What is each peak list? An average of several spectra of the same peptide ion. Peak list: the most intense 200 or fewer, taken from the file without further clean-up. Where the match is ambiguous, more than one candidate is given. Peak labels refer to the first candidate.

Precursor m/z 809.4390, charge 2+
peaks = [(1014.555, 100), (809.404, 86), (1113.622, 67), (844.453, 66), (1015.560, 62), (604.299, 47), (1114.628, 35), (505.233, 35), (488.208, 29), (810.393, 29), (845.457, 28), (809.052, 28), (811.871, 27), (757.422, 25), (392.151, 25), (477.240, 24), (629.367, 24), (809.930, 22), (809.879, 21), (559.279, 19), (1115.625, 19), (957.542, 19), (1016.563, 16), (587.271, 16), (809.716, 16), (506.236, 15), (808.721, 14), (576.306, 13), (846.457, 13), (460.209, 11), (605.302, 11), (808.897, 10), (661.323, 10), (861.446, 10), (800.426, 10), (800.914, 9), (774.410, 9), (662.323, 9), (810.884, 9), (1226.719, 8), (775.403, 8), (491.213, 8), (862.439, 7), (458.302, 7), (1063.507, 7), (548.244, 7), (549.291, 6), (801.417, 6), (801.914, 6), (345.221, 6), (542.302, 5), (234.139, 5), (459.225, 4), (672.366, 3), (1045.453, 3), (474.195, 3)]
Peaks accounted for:
y3+	345.221
b4+	392.151
y4+	458.302
a5+	477.240
b5-NH3+	488.208
b5+	505.233
b5+ isotope	506.236
a6+	576.306
b6-NH3+	587.271
b6+	604.299
b6+ isotope	605.302
y6+	629.367
b7+	661.323
y7+	757.422
b8+	774.410
b8+ isotope	775.403
precursor-H2O++	800.426
precursor-NH3++	800.914
precursor-NH3++ isotope	801.417
precursor-NH3++ 2nd isotope	801.914
y8+	844.453
y8+ isotope	845.457
y8+ 2nd isotope	846.457
b9+	861.446
b9+ isotope	862.439
y9+	957.542
y10+	1014.555
y10+ isotope	1015.560
y10+ 2nd isotope	1016.563
y11+	1113.622
y11+ isotope	1114.628
y11+ 2nd isotope	1115.625
y12+	1226.719
Peptide call: GGYNIVGLSQGNLIGR
Confidence: firm
Next best: none
Modifications: none
Theoretical neutral mass: 1616.8635 Da

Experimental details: Sample source (organism): Zea mays. Fragmentation | CID.